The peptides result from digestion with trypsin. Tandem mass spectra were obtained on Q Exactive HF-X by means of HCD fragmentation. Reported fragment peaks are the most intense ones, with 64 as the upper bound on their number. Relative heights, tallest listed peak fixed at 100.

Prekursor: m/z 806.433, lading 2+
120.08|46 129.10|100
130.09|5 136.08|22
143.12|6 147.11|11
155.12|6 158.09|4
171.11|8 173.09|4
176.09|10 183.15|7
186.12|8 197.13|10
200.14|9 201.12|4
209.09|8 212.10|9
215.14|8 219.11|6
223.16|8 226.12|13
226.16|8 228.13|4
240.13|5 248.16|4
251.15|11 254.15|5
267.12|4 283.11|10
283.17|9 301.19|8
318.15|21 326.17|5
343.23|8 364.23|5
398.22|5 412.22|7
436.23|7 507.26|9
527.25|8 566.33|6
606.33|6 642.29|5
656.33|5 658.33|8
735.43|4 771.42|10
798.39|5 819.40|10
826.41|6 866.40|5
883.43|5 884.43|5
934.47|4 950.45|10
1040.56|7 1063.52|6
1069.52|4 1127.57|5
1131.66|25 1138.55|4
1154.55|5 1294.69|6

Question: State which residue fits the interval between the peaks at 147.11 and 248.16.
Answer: The distance between the peaks is 101.05, which fits the residue mass of threonine (T), 101.05.

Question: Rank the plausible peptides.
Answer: GLM(+15.99)YPYIFHILTK
Confidence: 0.99
Not ruled out: none close

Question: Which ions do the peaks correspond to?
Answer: immonium F at 120.08, y1-H2O at 129.10, y1-NH3 at 130.09, immonium Y at 136.08, a2 at 143.12, y1 at 147.11, b2 at 171.11, y2 at 248.16, b3-CH4SO at 254.15, b3 at 318.15, y3-H2O at 343.23, HIL internal at 364.23, IFH internal at 398.22, y9++ at 566.33, PYIFH internal at 658.33, PYIFHI internal at 771.42, y9 at 1131.66, b9 at 1138.55